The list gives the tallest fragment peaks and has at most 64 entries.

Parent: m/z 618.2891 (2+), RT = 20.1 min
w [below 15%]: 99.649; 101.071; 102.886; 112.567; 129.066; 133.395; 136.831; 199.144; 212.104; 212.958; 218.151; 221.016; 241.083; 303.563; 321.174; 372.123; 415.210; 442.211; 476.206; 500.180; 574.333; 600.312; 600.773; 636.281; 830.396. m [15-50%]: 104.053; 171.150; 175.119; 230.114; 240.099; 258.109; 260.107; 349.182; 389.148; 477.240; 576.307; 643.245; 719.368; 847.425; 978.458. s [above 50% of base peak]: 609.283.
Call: QEMQE(me)VQSSR (fairly confident, 90%)
Calculated mass: 1234.5612 Da | Share of listed intensity explained: 75% | Order not shown by the fragments: Q1-E2
Interpreted peaks:
y1+ 175.119
y3+ 349.182
y4+ 477.240
y5+ 576.307
y6+ 719.368
y7+ 847.425
y8+ 978.458
b2+ 258.109
b3+ 389.148
y7-NH3+ 830.396
y7-H2O++ 415.210
b2-H2O+ 240.099
b2-NH3+ 241.083
b3-NH3+ 372.123
b4-NH3+ 500.180
b5-NH3+ 643.245
a1+ 101.071
a2+ 230.114
p-H2O++ 609.283
int MQ 260.107
imm(M) 104.053

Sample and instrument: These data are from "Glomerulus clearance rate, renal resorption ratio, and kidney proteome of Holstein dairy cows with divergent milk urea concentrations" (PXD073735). The sample derives from Bos taurus. Conditions of this sample: strain: German Holstein; material: kidney cortex and medulla; medium: total mixed ration, 15% crude protein. Peptides were produced with trypsin as the protease. The instrument was Q Exactive HF.